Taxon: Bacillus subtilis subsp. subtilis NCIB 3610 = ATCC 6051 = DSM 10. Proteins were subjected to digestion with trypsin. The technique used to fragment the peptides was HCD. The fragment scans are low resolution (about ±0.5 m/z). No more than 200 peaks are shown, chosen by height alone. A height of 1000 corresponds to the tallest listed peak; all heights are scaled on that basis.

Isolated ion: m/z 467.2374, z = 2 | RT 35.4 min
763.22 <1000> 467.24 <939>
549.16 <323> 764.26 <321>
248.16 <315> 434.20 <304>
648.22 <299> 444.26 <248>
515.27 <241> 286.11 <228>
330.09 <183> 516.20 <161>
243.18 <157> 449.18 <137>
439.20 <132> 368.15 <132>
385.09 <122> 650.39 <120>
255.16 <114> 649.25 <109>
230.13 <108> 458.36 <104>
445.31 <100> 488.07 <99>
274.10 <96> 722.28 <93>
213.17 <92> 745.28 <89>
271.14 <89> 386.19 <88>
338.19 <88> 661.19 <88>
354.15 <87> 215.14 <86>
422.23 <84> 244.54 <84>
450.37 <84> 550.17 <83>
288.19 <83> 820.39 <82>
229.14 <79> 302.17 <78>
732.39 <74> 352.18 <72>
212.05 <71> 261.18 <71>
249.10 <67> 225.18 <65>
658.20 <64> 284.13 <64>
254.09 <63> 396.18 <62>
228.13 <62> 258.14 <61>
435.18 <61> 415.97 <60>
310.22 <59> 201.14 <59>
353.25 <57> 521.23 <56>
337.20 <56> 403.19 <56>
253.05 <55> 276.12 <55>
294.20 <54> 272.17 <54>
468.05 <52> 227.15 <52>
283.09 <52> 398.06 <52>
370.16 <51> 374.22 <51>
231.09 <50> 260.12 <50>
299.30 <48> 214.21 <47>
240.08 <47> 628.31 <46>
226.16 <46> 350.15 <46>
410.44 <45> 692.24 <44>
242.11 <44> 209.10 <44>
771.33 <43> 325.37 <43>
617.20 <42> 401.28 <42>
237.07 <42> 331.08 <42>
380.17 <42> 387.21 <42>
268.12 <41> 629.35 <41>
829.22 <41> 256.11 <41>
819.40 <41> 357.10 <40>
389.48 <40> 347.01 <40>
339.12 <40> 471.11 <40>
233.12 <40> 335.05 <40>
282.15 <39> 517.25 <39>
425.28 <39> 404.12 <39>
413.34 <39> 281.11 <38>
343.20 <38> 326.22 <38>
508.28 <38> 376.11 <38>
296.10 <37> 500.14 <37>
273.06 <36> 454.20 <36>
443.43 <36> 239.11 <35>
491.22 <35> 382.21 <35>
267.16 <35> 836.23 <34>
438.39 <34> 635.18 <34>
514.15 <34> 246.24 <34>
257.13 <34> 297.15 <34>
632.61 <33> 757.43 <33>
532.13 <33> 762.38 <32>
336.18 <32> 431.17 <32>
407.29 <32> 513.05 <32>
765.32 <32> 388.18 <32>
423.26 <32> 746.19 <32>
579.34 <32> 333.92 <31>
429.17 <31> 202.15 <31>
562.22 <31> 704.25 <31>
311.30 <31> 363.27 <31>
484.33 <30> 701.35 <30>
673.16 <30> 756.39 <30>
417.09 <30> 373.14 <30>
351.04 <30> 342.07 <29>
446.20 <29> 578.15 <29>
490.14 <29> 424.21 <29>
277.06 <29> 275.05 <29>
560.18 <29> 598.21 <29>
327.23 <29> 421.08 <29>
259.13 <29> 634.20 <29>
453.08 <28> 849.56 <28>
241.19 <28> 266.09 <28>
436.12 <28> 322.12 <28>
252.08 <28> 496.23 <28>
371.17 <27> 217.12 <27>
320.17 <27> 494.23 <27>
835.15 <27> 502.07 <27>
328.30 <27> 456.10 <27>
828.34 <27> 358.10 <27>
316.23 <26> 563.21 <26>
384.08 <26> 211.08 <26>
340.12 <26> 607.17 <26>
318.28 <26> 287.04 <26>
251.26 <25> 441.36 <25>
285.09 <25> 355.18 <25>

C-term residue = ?
K (lysine).

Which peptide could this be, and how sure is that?
* GLDVDWTK, 99%

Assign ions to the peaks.
- 248.16: y2
- 286.11: b3
- 385.09: b4
- 434.20: y3
- 435.18: y3 M+1
- 458.36: prec-H2O++
- 500.14: b5
- 549.16: y4
- 550.17: y4 M+1
- 648.22: y5
- 649.25: y5 M+1
- 745.28: y6-H2O
- 763.22: y6
- 764.26: y6 M+1

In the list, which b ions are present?
b3, b4 and b5.

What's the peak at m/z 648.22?
Assignment for m/z 648.22: y5, i.e. the last 5 residues (VDWTK), charge 1+.